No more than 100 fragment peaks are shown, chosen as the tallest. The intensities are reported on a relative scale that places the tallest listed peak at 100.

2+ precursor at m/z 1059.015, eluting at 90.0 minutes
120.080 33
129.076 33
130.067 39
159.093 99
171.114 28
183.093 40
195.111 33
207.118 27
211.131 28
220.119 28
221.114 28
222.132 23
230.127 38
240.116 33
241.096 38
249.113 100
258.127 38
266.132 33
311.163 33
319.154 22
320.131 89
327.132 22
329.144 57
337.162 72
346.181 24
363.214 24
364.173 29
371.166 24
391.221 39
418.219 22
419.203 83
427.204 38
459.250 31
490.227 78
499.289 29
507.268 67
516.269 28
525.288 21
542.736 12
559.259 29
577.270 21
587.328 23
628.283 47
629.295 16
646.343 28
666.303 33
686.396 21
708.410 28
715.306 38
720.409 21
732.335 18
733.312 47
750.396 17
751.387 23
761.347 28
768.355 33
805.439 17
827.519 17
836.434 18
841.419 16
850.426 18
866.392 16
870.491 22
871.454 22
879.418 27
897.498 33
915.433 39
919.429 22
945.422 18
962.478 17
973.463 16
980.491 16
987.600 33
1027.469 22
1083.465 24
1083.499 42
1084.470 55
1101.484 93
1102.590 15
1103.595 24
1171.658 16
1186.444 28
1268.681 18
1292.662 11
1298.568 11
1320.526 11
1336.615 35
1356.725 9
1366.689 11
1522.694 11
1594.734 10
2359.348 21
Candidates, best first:
- QHAVASSSFEGLASWAEQVL (prob. 0.90)
Mods: none
Calculated monoisotopic mass: 2116.0225 Da
Matched intensity: 20%
Bond coverage: 3 of 19
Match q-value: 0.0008
Protein: Thiazole synthase (thiG, Q8NNY6)
Measured neutral mass: 2116.015 Da
Stretches of unproven order: Q1-A3, V4-A5, S6-F9, E10-L20
What each peak is:
* 337.16 = b3
* 507.27 = b5
* 915.43 = b9
* 319.15 = b3-18
* 418.22 = b4-18
* 419.20 = b4-17
* 577.27 = b6-17
* 1084.47 = b11-17
* 542.74 = b11-17^2
* 329.14 = int. AEQ
* 120.08 = F immonium
* 159.09 = W immonium

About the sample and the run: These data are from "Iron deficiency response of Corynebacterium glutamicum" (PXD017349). The sample derives from Corynebacterium glutamicum ATCC 13032. Conditions of this sample: strain: ATCC 13032; genotype: wild type; material: cells; medium: glucose minimal medium; time: late exponential phase; treatment: regular iron; dose: 36 µM iron. The proteins underwent trypsin digestion. Acquisition was done on TripleTOF 6600.